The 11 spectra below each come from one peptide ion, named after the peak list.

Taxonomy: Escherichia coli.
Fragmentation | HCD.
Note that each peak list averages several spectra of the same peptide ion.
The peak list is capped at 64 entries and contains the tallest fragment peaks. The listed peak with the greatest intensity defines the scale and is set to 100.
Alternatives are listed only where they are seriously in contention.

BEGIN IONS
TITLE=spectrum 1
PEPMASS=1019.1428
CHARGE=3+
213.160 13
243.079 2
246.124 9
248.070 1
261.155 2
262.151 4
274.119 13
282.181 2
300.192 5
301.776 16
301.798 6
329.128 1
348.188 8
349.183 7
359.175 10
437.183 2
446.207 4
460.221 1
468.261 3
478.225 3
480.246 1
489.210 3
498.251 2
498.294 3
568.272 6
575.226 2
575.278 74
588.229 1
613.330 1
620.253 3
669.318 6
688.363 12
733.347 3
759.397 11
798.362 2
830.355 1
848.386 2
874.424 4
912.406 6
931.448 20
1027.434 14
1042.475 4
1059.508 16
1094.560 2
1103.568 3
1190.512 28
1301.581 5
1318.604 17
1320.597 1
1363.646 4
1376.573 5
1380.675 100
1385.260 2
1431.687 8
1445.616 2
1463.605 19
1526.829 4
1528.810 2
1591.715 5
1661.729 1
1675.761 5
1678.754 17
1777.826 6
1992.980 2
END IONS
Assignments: 262.151: y(2) +SR, 349.183: y(3) +S, 478.225: y(4) +E, 575.278: y(5) +P, 688.363: y(6) +L, 759.397: y(7) +A, 874.424: y(8) +D, 931.448: y(9) +G, 1059.508: y(10) +Q, 1318.604: y(12) +QM, 1431.687: y(13) +L, 1591.715: y(14) +C[+57.0215], 1678.754: y(15) +S, 1777.826: y(16) +V, 460.221: y(4)-H2O, 1042.475: y(10)-NH3, 1301.581: y(12)-NH3, 1661.729: y(15)-NH3, 246.124: int C[+57.0215]L-CO, 248.070: int SC[+57.0215], 274.119: int C[+57.0215]L, 282.181: int ALP, 359.175: int MQV, 446.207: int MQVS, 489.210: int SC[+57.0215]LQ
Candidate sequences: {"IAQSLSC[+57.0215]MKMQVSC[+57.0215]LQMQGDALPESSR": "99%"}
Explained intensity: 47% | Backbone bonds with an ion: 14 of 26

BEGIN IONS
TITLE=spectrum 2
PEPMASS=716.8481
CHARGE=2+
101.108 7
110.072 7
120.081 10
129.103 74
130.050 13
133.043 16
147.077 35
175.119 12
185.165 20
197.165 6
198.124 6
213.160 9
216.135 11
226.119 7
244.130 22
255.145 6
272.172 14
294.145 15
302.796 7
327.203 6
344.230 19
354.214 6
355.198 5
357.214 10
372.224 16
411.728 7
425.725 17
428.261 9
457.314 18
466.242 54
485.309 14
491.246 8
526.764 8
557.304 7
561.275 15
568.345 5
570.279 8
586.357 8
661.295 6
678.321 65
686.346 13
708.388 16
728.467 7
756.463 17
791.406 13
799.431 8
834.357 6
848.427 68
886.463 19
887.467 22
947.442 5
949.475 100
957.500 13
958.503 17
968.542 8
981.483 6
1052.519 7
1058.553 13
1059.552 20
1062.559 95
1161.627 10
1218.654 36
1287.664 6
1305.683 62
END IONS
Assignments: 147.077: y(1) +Q, 294.145: y(2) +F, 834.357: y(8), 947.442: y(9) +L, 244.130: b(2) +KD, 357.214: b(3) +L, 425.725: b(8)(2+), 981.483: b(9) +M, 491.246: b(9)(2+), 1052.519: b(10) +A, 526.764: b(10)(2+), 570.279: b(11)(2+) +S, 130.050: y(1)-NH3, 226.119: b(2)-H2O, 561.275: b(11)-H2O(2+), 101.108: a(1), 216.135: a(2), 110.072: H immonium, 120.081: F immonium
Candidate sequences: {"KDLELGGHMASFQ": "99%"}
Explained intensity: 18% | Backbone bonds with an ion: 9 of 12

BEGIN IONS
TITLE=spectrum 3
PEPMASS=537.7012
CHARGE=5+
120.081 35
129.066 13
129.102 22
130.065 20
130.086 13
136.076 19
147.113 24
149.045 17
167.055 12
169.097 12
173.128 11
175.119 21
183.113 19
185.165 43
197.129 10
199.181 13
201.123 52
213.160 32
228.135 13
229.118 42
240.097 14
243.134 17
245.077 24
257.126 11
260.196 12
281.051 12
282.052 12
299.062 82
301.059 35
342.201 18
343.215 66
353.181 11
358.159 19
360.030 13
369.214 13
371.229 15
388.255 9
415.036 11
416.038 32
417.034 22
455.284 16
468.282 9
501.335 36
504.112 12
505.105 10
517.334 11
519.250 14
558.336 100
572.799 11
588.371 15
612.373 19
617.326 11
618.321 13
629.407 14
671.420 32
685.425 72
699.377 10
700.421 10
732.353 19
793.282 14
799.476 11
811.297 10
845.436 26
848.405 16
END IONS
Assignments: 147.113: y(1) +K, 260.196: y(2) +L, 388.255: y(3) +Q, 501.335: y(4) +I, 629.407: y(5) +Q, 229.118: b(2) +ID, 358.159: b(3) +E, 129.102: y(1)-H2O, 130.086: y(1)-NH3, 371.229: y(3)-NH3, 612.373: y(5)-NH3, 342.201: y(6)-NH3(2+), 201.123: a(2), 120.081: F immonium
Candidate sequences: {"IDEVVVFHPLGEQHIASIAQIQLK": "90%"}
Explained intensity: 24% | Backbone bonds with an ion: 7 of 23

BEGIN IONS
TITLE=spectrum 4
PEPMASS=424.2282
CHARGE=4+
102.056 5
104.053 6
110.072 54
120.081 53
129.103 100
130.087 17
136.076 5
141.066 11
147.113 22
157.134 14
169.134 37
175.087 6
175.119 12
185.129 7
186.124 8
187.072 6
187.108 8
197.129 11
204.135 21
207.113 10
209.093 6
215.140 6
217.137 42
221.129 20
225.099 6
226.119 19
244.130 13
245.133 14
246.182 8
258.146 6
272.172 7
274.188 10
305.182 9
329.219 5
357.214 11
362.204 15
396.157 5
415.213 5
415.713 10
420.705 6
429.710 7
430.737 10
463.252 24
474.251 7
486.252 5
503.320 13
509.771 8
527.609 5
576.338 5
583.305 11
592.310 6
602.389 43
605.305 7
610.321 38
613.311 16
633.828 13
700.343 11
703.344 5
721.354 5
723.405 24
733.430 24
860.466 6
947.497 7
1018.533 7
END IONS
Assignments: 147.113: y(1) +K, 204.135: y(2) +G, 305.182: y(3) +T, 362.204: y(4) +G, 463.252: y(5) +T, 610.321: y(6) +F, 723.405: y(7) +L, 860.466: y(8) +H, 430.737: y(8)(2+), 947.497: y(9) +S, 474.251: y(9)(2+), 1018.533: y(10) +A, 509.771: y(10)(2+), 583.305: y(11)(2+) +F, 633.828: y(12)(2+) +T, 527.609: y(15)(3+) +ADK, 185.129: b(2) +IA, 486.252: b(9)(2+), 129.103: y(1)-H2O, 130.087: y(1)-NH3, 186.124: y(2)-H2O, 187.108: y(2)-NH3, 592.310: y(6)-H2O, 157.134: a(2), 187.072: int AD, 225.099: int SH, 244.130: int DK, 110.072: H immonium, 120.081: F immonium
Candidate sequences: {"IADKTFASHLFTGTGK": "99%"}
Explained intensity: 56% | Backbone bonds with an ion: 14 of 15

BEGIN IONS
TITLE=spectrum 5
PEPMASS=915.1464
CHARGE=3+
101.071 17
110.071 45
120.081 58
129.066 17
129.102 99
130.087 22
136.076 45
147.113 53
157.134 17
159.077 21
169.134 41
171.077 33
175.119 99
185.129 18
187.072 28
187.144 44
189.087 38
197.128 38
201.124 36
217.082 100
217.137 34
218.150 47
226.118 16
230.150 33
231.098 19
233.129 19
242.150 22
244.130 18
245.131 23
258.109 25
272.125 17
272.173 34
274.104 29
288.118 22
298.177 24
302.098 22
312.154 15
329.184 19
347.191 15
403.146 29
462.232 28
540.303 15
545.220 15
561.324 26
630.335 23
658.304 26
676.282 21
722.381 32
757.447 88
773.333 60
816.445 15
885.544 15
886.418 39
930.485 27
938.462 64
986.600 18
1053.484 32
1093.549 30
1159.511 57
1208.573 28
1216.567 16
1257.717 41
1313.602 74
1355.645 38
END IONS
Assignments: 147.113: y(1) +K, 218.150: y(2) +A, 347.191: y(3) +E, 561.324: y(5) +TL, 757.447: y(7) +PV, 885.544: y(8) +K, 986.600: y(9) +T, 1257.717: y(12) +N[+0.9840]GV, 244.130: b(2) +KD, 545.220: b(5) +GDE, 658.304: b(6) +L, 773.333: b(7) +D, 886.418: b(8) +I, 1159.511: b(11) +TGD, 129.102: y(1)-H2O, 130.087: y(1)-NH3, 201.124: y(2)-NH3, 329.184: y(3)-H2O, 226.118: b(2)-H2O, 1355.645: b(13)-H2O, 272.125: int N[+0.9840]GV, 274.104: int TGD, 298.177: int PVT, 302.098: int GDE, 540.303: int PVTLE
Candidate sequences: {"KDGDELDITGDLTLN[+0.9840]GVTKPVTLEAK": "99%"}
Explained intensity: 39% | Backbone bonds with an ion: 14 of 25

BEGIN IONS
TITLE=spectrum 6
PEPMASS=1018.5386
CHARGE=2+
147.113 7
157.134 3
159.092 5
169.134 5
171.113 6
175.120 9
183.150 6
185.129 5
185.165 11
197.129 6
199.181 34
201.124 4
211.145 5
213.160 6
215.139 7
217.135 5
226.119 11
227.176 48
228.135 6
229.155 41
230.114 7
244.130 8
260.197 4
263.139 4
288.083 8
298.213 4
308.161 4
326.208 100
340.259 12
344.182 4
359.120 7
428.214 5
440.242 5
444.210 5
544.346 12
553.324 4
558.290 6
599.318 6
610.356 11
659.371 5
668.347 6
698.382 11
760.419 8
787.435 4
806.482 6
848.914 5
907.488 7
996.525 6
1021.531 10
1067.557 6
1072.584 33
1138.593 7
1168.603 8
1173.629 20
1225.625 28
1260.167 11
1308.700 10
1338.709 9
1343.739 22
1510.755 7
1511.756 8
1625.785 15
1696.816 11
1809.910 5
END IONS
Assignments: 147.113: y(1) +K, 260.197: y(2) +I, 544.346: y(5) +GNL, 659.371: y(6) +D, 760.419: y(7) +T, 907.488: y(8) +F, 1021.531: y(9) +N, 1168.603: y(10) +F, 1225.625: y(11) +G, 1338.709: y(12) +I, 1510.755: y(14) +GD, 1625.785: y(15) +N[+0.9840], 1696.816: y(16) +A, 848.914: y(16)(2+), 1809.910: y(17) +I, 227.176: b(2) +II, 340.259: b(3) +I, 199.181: a(2), 288.083: int N[+0.9840]GD, 298.213: int IIA, 359.120: int AN[+0.9840]GD, 1511.756: y(14) isotope
Candidate sequences: {"IIIAN[+0.9840]GDIGFNFTDGNLIK": "99%"}
Explained intensity: 37% | Backbone bonds with an ion: 14 of 18

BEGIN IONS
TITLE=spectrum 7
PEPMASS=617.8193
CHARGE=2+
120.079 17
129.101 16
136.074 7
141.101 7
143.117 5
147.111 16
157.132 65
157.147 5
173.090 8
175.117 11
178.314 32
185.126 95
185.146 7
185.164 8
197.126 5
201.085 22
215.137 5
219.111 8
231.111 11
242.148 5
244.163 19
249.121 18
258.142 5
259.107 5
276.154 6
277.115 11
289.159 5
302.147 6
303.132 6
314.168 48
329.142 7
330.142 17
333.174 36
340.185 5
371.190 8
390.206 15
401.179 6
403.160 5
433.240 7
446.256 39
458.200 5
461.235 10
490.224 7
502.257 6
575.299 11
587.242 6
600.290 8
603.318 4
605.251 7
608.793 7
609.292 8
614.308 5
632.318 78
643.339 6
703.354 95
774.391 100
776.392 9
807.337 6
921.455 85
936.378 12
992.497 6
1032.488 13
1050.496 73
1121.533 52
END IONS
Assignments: 147.111: y(1) +K, 276.154: y(2) +E, 333.174: y(3) +G, 446.256: y(4) +I, 575.299: y(5) +E, 632.318: y(6) +G, 703.354: y(7) +A, 774.391: y(8) +A, 921.455: y(9) +F, 1050.496: y(10) +E, 1121.533: y(11) +A, 185.126: b(2) +IA, 314.168: b(3) +E, 461.235: b(4) +F, 129.101: y(1)-H2O, 258.142: y(2)-H2O, 614.308: y(6)-H2O, 1032.488: y(10)-H2O, 157.132: a(2), 433.240: a(4), 173.090: int AE-CO, 201.085: int AE, 219.111: int FA, 249.121: int EF-CO, 259.107: int EF-H2O, 277.115: int EF, 329.142: int AAGE, 371.190: int AGEI, 120.079: F immonium
Candidate sequences: {"IAEFAAGEIGEK": "99%"}
Explained intensity: 77% | Backbone bonds with an ion: 11 of 11

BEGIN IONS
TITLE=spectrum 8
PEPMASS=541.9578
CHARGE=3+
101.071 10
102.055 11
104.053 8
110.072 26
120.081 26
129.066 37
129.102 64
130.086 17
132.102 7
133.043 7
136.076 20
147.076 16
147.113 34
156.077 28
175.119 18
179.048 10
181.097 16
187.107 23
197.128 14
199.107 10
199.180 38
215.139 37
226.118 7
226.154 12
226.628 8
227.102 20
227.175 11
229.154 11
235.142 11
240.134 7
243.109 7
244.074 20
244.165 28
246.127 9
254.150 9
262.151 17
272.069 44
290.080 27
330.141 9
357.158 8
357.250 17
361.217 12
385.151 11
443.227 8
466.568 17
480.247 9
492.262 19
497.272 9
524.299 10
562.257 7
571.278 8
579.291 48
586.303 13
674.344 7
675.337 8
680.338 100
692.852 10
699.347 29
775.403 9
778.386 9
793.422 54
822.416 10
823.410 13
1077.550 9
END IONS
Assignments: 156.077: y(1) +H, 243.109: y(2) +S, 330.141: y(3) +S, 443.227: y(4) +I, 586.303: y(10)(2+), 699.347: y(12)(2+) +PE, 466.568: y(12)(3+), 227.175: b(2) +IL, 199.180: a(2), 102.055: E immonium, 110.072: H immonium
Candidate sequences: {"ILPELKDDKEISSH": "90%"}
Explained intensity: 17% | Backbone bonds with an ion: 6 of 13

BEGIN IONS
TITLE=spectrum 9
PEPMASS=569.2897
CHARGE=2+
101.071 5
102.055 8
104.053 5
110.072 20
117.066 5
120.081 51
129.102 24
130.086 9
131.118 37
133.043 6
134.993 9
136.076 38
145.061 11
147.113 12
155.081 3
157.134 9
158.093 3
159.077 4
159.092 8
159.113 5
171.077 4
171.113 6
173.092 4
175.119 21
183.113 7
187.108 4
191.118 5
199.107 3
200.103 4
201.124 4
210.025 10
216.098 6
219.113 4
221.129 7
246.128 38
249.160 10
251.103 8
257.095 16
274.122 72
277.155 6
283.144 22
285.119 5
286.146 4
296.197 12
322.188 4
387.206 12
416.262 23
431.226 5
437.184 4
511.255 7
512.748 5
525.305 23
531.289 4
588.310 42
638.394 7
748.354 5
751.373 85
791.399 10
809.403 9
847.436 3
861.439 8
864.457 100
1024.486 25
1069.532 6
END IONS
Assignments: 175.119: y(1) +R, 416.262: y(3) +LQ, 531.289: y(4) +D, 588.310: y(5) +G, 751.373: y(6) +Y, 864.457: y(7) +L, 1024.486: y(8) +C[+57.0215], 512.748: y(8)(2+), 274.122: b(2) +IC[+57.0215], 387.206: b(3) +L, 158.093: y(1)-NH3, 847.436: y(7)-NH3, 246.128: a(2), 249.160: int LY-CO, 277.155: int LY, 437.184: int C[+57.0215]LY, 101.071: Q immonium, 133.043: C(cam) immonium, 136.076: Y immonium
Candidate sequences: {"IC[+57.0215]LYGDLQR": "99%"}
Explained intensity: 53% | Backbone bonds with an ion: 7 of 8

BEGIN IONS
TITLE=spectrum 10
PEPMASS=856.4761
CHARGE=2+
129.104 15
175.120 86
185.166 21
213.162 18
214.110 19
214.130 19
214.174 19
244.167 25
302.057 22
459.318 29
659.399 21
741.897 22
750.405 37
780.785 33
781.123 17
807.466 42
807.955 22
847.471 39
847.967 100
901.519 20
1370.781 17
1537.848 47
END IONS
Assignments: 175.120: y(1) +R, 459.318: y(3) +RK, 659.399: y(5) +AE, 901.519: y(7) +IE, 750.405: y(13)(2+), 213.162: b(2) +IV, 1537.848: b(14), 741.897: y(13)-NH3(2+), 185.166: a(2), 847.471: parent-H2O(2+), 847.967: parent-NH3(2+)
Candidate sequences: {"IVAQAQAEIEAERKR": "90%"}
Explained intensity: 64% | Backbone bonds with an ion: 5 of 14

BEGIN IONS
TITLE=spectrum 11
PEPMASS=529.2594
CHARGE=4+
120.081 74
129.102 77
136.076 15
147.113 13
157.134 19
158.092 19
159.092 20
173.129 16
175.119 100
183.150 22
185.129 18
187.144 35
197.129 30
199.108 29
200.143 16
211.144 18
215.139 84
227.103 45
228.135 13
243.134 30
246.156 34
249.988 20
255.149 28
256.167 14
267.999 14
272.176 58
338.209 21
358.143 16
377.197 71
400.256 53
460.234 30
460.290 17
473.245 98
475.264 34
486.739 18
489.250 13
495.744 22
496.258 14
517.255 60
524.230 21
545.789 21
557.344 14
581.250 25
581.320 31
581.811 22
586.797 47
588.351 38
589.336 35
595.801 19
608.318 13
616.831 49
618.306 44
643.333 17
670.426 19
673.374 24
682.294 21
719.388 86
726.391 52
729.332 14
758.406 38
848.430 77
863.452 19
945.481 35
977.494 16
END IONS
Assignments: 175.119: y(1) +R, 246.156: y(2) +A, 377.197: y(3) +M, 524.230: y(4) +M[+15.9949], 581.250: y(5) +G, 682.294: y(6) +T, 495.744: b(8)(2+), 595.801: b(10)(2+) +VT, 158.092: y(1)-NH3, 460.234: y(4)-CH4SO, 517.255: y(5)-CH4SO, 618.306: y(6)-CH4SO, 486.739: b(8)-H2O(2+), 586.797: b(10)-H2O(2+), 643.333: b(11)-H2O(2+), 120.081: F immonium, 136.076: Y immonium
Candidate sequences: {"KFQYGQHTVTLETGM[+15.9949]MAR": "85%", "KFQYGQHTVTLETGMM[+15.9949]AR": "5%"}
Explained intensity: 30% | Backbone bonds with an ion: 8 of 17